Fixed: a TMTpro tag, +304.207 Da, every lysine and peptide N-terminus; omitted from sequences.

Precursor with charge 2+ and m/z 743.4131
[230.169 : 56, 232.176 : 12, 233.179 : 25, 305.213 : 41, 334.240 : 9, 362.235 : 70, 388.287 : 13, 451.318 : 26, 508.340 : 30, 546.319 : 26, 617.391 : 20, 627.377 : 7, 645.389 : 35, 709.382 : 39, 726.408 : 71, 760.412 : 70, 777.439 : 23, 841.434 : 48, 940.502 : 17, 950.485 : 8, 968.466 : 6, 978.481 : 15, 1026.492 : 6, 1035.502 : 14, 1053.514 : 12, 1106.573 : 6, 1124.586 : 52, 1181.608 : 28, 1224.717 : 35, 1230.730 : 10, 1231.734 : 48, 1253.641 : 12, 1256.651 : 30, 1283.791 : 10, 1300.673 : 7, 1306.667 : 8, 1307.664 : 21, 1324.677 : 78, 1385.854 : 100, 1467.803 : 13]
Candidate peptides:
  GPSVDW[+31.9898]GK: highly likely
Mods: dioxidation on W6 | Theoretical neutral mass: 1484.8120 Da | Protein: UTP--glucose-1-phosphate uridylyltransferase (Ugp2, Q91ZJ5) | Protein positions: 70-77 | Measured neutral mass: 1484.812 Da | Order not shown by the fragments: P2-S3
Fragment annotation: 305.213 -> whole tag | 334.240 -> a1 | 362.235 -> b1 | 451.318 -> y1 | 508.340 -> y2 | 546.319 -> b3 | 617.391 -> a4 | 627.377 -> b4-H2O | 645.389 -> b4 | 709.382 -> y3-NH3 | 726.408 -> y3 | 760.412 -> b5 | 841.434 -> y4 | 940.502 -> y5 | 950.485 -> a6 | 978.481 -> b6 | 1035.502 -> b7 | 1106.573 -> y7-H2O | 1124.586 -> y7

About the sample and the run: Source species: Mus musculus. Sample conditions: strain: C57BL/6J; genotype: wild type; mixed in run: ages 6, 15, 24 and 30 months. Protein cleavage by trypsin. The mass spectrometer was Orbitrap Fusion Lumos.